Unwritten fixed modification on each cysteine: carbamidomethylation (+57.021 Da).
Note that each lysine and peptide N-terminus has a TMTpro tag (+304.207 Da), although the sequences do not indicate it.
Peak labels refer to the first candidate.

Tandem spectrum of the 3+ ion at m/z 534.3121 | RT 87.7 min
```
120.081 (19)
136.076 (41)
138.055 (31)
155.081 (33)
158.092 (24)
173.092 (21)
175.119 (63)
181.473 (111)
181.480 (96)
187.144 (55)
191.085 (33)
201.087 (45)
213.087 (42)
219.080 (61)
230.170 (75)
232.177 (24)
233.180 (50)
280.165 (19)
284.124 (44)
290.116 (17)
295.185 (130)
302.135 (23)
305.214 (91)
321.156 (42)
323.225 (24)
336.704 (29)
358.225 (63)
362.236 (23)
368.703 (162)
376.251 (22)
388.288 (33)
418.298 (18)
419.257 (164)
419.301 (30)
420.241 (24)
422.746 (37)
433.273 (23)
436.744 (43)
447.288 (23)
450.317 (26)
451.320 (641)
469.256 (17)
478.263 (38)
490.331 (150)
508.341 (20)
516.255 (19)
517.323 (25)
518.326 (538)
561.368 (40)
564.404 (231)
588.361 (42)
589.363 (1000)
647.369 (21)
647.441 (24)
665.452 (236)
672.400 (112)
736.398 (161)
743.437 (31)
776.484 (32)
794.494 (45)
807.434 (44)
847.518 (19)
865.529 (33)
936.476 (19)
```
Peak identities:
173.09 → int(AE-CO)
191.09 → int(AM[Oxidation]-CO)
201.09 → int(AE)
219.08 → int(AM[Oxidation])
284.12 → int(AET-H2O)
290.12 → int(AM[Oxidation]A)
302.14 → int(AET)
305.21 → intact tag
362.24 → b1
419.26 → b2
433.27 → y5(2+)
451.32 → y1
490.33 → a3
518.33 → b3
561.37 → a4
564.40 → y2
589.36 → b4
647.44 → y3-H2O
665.45 → y3
672.40 → b5-CH4SO
736.40 → b5
743.44 → b6-CH4SO
776.48 → y4-H2O
794.49 → y4
807.43 → b6
847.52 → y5-H2O
865.53 → y5
936.48 → b7
Hits:
- GGVAM[Oxidation]AETLK - 0.99
Elemental formula: C57[13C]14H123N13[15N]4O21S | Calculated monoisotopic mass: 1599.9151 Da | Mass error: -0.4 ppm | Explained intensity: 71% | Bond coverage: 9 of 9 | Species: Mus musculus

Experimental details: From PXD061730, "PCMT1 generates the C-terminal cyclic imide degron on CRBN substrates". Species listed for the study: Homo sapiens and Mus musculus. Sample conditions: run type: fraction series; material: hippocampus; tmt channels: wild type and Crbn knockout mice (4 each); fraction: 10. The digesting enzyme was trypsin. Run on Orbitrap Eclipse, fragmented with HCD.